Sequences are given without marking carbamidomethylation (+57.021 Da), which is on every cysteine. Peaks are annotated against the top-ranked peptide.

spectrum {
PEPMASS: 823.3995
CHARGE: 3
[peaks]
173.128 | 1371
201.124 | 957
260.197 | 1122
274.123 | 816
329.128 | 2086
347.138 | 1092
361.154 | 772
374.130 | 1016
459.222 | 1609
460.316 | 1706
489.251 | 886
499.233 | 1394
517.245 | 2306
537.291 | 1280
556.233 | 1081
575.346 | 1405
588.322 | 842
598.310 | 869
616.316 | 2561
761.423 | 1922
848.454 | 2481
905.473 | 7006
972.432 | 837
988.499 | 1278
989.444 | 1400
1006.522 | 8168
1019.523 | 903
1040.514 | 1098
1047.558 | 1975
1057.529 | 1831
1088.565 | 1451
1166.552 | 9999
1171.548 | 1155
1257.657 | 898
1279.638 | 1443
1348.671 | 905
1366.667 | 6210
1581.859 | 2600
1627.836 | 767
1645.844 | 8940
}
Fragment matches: 260.197 -> y2 +LK, 460.316 -> y4 +SL, 575.346 -> y5 +D, 761.423 -> y6 +W, 848.454 -> y7 +S, 905.473 -> y8 +G, 1006.522 -> y9 +T, 1166.552 -> y10 +C, 1279.638 -> y11 +L, 1366.667 -> y12 +S, 347.138 -> b3 +VSC, 517.245 -> b5 +LG, 616.316 -> b6 +V, 989.444 -> b10, 988.499 -> y9-18, 1348.671 -> y12-18, 329.128 -> b3-18, 499.233 -> b5-18, 598.310 -> b6-18, 1171.548 -> b12-18, 489.251 -> a5, 588.322 -> a6, 173.128 -> int. IS-28, 201.124 -> int. IS, 274.123 -> int. CL, 361.154 -> int. SCL, 374.130 -> int. SNDG
Possible peptides:
* VSCLGVSNDGISLCTGSWDSLLK (very high, 99%)
Explained intensity: 71%; Protein match: Guanine nucleotide-binding protein subunit beta (SMACR_01876, A0A8S8ZVI2); Location: 332-354; Taxon: Sordaria macrospora; Observed mass: 2467.177 Da

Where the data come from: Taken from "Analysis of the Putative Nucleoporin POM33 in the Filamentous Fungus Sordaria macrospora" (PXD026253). Source organism: Sordaria macrospora. Sample details: material: mycelium; medium: biomalt maize medium (BMM), liquid; time: 3 days growth; extract: anti-TagRFP-T pulldown, in-gel tryptic digest. Digestion: trypsin. Spectrometer: Q Exactive HF. Fragment m/z values are singly charged equivalents where a charge could be assigned, and as recorded otherwise.